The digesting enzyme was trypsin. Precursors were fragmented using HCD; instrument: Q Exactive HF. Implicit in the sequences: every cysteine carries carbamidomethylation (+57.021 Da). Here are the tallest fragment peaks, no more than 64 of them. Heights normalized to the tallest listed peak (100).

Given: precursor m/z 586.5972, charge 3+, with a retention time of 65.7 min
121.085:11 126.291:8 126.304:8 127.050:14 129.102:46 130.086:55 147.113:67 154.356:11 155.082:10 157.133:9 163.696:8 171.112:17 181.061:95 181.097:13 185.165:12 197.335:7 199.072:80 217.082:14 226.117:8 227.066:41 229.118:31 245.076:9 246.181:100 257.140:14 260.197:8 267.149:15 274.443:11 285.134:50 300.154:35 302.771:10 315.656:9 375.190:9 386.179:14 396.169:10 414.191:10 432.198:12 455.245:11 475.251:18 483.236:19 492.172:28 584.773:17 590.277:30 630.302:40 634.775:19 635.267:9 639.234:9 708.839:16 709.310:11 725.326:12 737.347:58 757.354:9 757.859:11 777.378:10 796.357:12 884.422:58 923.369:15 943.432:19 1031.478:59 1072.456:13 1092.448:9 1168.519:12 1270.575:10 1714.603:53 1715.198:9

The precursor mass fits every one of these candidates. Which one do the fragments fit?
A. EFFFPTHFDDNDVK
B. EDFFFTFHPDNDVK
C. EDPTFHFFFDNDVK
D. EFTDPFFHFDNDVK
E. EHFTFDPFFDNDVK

EDPTFHFFFDNDVK, option C. Number of matched b and y ions: 5 for A, 7 for B, 12 for C, 7 for D and 7 for E.

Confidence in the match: 0.99
Ion assignments:
- 147.113: y1
- 246.181: y2
- 475.251: y4
- 590.277: y5
- 737.347: y6
- 884.422: y7
- 1031.478: y8
- 584.773: y9++
- 708.839: y11++
- 757.354: y12++
- 245.076: b2
- 1168.519: b9
- 129.102: y1-H2O
- 130.086: y1-NH3
- 227.066: b2-H2O
- 217.082: a2
- 386.179: int TFH
- 483.236: int PTFH
- 492.172: int FDND
- 630.302: int PTFHF
- 757.859: y12++ isotope